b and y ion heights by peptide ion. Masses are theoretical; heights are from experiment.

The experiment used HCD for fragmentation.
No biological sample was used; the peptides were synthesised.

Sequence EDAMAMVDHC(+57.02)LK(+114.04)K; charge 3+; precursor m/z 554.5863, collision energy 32
147.1128: 27 <y1>
245.0768: 16 <b2>
316.1139: 6 <b3>
389.2507: 15 <y2>
400.2158: 21 <y5 2+>
457.7293: 17 <y6 2+>
502.3347: 9 <y3>
507.2635: 21 <y7 2+>
572.7837: 47 <y8 2+>
608.3022: 100 <y9 2+>
662.3654: 20 <y4>
673.8225: 27 <y10 2+>
709.3411: 14 <y11 2+>
766.8546: 4 <y12 2+>
799.4243: 19 <y5>
914.4512: 29 <y6>
1013.5197: 15 <y7>
1144.5602: 4 <y8>
1215.5973: 3 <y9>

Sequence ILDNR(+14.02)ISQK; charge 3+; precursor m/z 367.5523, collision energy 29
147.1128: 37 <y1>
227.1754: 7 <b2>
275.1714: 4 <y2>
362.2034: 13 <y3>
380.2272: 74 <y6 2+>
437.7407: 79 <y7 2+>
475.2875: 4 <y4>
494.2827: 100 <y8 2+>
626.3621: 9 <b5>
759.4471: 9 <y6>
874.4741: 14 <y7>

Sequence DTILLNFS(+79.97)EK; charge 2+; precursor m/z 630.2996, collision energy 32
147.1128: 74 <y1>
217.0819: 71 <b2>
276.1554: 23 <y2>
330.1660: 86 <b3>
443.1537: 28 <y3>
443.2500: 42 <b4>
704.2651: 31 <y5>
817.3492: 100 <y6>
930.4332: 93 <y7>
1043.5173: 28 <y8>

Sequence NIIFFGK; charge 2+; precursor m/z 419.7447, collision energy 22
147.1128: 1 <y1>
204.1343: 6 <y2>
228.1343: 28 <b2>
306.1812: 3 <y5 2+>
341.2183: 4 <b3>
351.2027: 12 <y3>
362.7232: 2 <y6 2+>
498.2711: 31 <y4>
611.3552: 100 <y5>
724.4392: 3 <y6>

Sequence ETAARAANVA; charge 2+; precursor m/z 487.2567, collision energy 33
189.1234: 13 <y2>
231.0975: 4 <b2>
529.2729: 7 <b5>
601.3416: 15 <y6>
671.3471: 9 <b7>
672.3787: 17 <y7>
743.4158: 43 <y8>
785.3900: 100 <b8>
884.4584: 5 <b9>

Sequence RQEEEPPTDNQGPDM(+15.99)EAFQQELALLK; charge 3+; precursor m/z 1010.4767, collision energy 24
147.1128: 8 <y1>
260.1969: 15 <y2>
373.2809: 14 <y3>
414.2096: 5 <b3>
444.3181: 14 <y4>
543.2521: 7 <b4>
557.4021: 6 <y5>
598.7626: 3 <b10 2+>
662.7918: 7 <b11 2+>
672.2947: 100 <b5>
686.4447: 6 <y6>
691.3026: 5 <b12 2+>
718.8763: 3 <y12 2+>
769.3475: 8 <b6>
814.5033: 9 <y7>
824.9162: 11 <y14 2+>
853.4269: 22 <y15 2+>
870.8601: 3 <b15 2+>
917.4562: 7 <y16 2+>
935.3814: 7 <b16 2+>
942.5618: 11 <y8>
967.4479: 10 <b8>
970.9000: 5 <b17 2+>
974.4777: 7 <y17 2+>
1082.4749: 14 <b9>
1089.6302: 19 <y9>
1131.0414: 3 <y20 2+>
1160.6674: 17 <y10>
1179.5677: 19 <y21 2+>
1196.5178: 9 <b10>
1289.7100: 8 <y11>
1324.5764: 20 <b11>
1381.5979: 17 <b12>
1705.8466: 3 <y15>

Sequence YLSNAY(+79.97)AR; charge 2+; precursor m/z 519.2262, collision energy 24
175.1190: 1 <y1>
246.1561: 2 <y2>
277.1547: 26 <b2>
364.1867: 4 <b3>
381.1525: 4 <y6 2+>
437.6946: 5 <y7 2+>
489.1857: 9 <y3>
549.2667: 1 <b5>
560.2228: 10 <y4>
674.2657: 12 <y5>
761.2978: 100 <y6>
874.3818: 7 <y7>

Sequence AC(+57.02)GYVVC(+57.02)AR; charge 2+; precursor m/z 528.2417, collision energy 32
175.1190: 4 <y1>
232.0750: 27 <b2>
246.1561: 3 <y2>
289.0965: 15 <b3>
406.1867: 15 <y3>
452.1598: 3 <b4>
492.7231: 5 <y8 2+>
505.2551: 38 <y4>
551.2283: 1 <b5>
604.3235: 44 <y5>
767.3868: 19 <y6>
824.4083: 100 <y7>
984.4390: 1 <y8>

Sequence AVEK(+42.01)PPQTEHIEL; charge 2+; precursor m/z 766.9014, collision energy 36
171.1128: 26 <b2>
300.1554: 41 <b3>
371.1925: 1 <y6 2+>
470.2609: 7 <b4>
483.7482: 2 <y8 2+>
511.2875: 12 <y4>
532.2745: 12 <y9 2+>
640.3301: 2 <y5>
741.3777: 6 <y6>
869.4363: 2 <y7>
966.4891: 20 <y8>
1063.5419: 100 <y9>
1233.6473: 2 <y10>